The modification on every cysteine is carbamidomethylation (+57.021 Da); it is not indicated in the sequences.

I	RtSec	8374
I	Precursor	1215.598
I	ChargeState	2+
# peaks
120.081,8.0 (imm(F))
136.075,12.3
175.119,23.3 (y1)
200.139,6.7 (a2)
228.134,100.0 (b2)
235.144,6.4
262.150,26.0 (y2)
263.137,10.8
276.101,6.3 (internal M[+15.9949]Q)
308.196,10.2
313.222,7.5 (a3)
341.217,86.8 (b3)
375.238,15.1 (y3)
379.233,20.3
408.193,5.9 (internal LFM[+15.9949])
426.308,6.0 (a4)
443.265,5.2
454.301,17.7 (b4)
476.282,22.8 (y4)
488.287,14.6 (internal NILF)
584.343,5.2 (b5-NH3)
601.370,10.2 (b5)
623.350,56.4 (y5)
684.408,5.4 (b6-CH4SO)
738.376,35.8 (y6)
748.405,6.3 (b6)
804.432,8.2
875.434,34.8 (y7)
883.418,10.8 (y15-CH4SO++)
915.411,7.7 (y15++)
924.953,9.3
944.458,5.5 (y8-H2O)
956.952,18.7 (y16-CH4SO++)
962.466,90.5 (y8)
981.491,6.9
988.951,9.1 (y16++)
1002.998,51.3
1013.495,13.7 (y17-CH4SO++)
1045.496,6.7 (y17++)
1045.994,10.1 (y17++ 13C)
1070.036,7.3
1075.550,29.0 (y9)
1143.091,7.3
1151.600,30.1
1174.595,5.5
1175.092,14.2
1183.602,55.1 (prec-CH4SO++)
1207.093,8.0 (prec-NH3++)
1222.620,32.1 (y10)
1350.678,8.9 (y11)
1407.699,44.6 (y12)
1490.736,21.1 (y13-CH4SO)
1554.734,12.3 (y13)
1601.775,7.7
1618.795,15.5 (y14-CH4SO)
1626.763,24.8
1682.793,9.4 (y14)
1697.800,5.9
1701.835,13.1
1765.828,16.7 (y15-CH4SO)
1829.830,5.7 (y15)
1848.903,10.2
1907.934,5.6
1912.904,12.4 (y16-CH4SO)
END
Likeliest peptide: LNILFM[+15.9949]QM[+15.9949]GQFISHDFTLSR 99%
Modified residues: oxidation on M6 and oxidation on M8
Formula: C109H168N28O31S2
Explained intensity: 78%
Cleavages seen: 18 of 19
Measured neutral mass: 2429.181 Da
Residues whose order the peaks leave open: L1-N2

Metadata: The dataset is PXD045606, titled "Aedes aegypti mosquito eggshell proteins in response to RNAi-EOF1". Origin (species): Aedes aegypti aegypti. Experimental condition: material: eggshell from mature ovarian follicles; extract: 6 M guanidine hydrochloride extraction, gel band; time: 4 days after blood meal. Digestion of the proteins employed trypsin. Recorded on Q Exactive Plus.